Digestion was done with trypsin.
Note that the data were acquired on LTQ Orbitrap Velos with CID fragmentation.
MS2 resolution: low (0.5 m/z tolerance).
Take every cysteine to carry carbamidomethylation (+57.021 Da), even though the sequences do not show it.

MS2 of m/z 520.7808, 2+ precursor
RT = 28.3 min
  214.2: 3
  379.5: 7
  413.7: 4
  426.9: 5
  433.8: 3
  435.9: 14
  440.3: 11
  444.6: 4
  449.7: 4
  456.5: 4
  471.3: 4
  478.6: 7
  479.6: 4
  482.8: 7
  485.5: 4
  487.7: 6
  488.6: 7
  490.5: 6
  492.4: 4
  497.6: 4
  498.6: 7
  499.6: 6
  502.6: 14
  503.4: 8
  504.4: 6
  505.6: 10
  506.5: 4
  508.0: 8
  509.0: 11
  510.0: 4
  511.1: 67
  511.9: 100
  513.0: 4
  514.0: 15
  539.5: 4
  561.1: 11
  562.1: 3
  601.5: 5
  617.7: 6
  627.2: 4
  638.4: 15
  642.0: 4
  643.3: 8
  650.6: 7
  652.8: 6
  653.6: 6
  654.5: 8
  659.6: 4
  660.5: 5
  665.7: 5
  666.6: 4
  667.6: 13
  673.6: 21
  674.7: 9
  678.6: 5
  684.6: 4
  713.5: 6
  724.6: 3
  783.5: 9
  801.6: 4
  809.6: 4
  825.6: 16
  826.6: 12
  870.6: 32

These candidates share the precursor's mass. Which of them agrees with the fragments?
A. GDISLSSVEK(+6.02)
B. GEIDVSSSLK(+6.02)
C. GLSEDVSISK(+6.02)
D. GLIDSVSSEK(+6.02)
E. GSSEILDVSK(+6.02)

GLSEDVSISK(+6.02), choice C. Matching b and y ions: 2 for A, 4 for B, 10 for C, 6 for D and 3 for E.

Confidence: 99%
Fragment matches:
435.9: y8++
440.3: y4+
511.9: p-H2O++
539.5: y5+
601.5: b6+
654.5: y6+
783.5: y7+ or b8-H2O+
801.6: b8+
870.6: y8+